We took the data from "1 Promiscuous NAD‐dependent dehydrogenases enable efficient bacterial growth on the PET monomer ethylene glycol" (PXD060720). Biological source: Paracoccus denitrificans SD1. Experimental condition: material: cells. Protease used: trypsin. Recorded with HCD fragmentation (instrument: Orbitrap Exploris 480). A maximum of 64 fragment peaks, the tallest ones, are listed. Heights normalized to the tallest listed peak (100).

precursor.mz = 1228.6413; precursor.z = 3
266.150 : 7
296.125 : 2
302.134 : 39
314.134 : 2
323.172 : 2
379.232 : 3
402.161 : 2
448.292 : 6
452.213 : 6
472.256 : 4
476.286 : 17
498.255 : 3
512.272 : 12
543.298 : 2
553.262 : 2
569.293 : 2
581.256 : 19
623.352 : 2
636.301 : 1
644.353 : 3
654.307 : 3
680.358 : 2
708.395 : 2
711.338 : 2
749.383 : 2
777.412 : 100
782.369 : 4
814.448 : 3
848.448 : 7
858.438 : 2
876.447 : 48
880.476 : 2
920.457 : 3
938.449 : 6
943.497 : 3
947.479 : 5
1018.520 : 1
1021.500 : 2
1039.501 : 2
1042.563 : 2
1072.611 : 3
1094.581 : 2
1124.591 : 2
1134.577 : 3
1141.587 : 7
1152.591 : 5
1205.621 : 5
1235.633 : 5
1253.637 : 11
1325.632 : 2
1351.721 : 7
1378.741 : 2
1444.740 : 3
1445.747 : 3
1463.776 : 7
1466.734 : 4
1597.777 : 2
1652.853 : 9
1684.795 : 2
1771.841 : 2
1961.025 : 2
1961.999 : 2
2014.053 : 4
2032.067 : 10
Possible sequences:
1) EGEPLGAGAGVTLTPLPESLAAPPQEEPVVPPAPLPAD: very likely
Matched intensity: 69%
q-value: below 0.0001
Source protein: Protease FtsH subunit HflC (Pden_3671, A1B894)
Position in protein: 332-369
Protein's organism: Paracoccus denitrificans
Measured neutral mass: 3682.902 Da
Order not shown by the fragments: E1-A7, G10-V11, P15-L16, P17-A21, P23-E27, P28-V30, P32-A33, P34-L35, P36-D38
Assigned peaks:
266.150 : 7 int. APP
296.125 : 2 int. PES-18
302.134 : 39 y3
314.134 : 2 int. PES
323.172 : 2 int. PPQ
379.232 : 3 int. PAPL
402.161 : 2 ?
448.292 : 6 ?
452.213 : 6 int. PPQE
472.256 : 4 ?
476.286 : 17 int. PPAPL
498.255 : 3 int. PESLA
512.272 : 12 y5
543.298 : 2 ?
553.262 : 2 ?
569.293 : 2 int. PESLAA
581.256 : 19 int. PPQEE
623.352 : 2 ?
636.301 : 1 b7-18
644.353 : 3 ?
654.307 : 3 b7
680.358 : 2 y7
708.395 : 2 ?
711.338 : 2 b8
749.383 : 2 ?
777.412 : 100 y8
782.369 : 4 b9
814.448 : 3 ?
848.448 : 7 ?
858.438 : 2 ?
876.447 : 48 ?
880.476 : 2 ?
920.457 : 3 b11-18
938.449 : 6 b11
943.497 : 3 ?
947.479 : 5 ?
1018.520 : 1 ?
1021.500 : 2 b12-18
1039.501 : 2 b12
1042.563 : 2 ?
1072.611 : 3 y11
1094.581 : 2 ?
1124.591 : 2 a13
1134.577 : 3 b13-18
1141.587 : 7 ?
1152.591 : 5 b13
1205.621 : 5 ?
1235.633 : 5 b14-18
1253.637 : 11 b14
1325.632 : 2 ?
1351.721 : 7 ?
1378.741 : 2 ?
1444.740 : 3 ?
1445.747 : 3 b16-18
1463.776 : 7 b16
1466.734 : 4 ?
1597.777 : 2 ?
1652.853 : 9 y16
1684.795 : 2 ?
1771.841 : 2 ?
1961.025 : 2 b21
1961.999 : 2 ?
2014.053 : 4 b22-18
2032.067 : 10 b22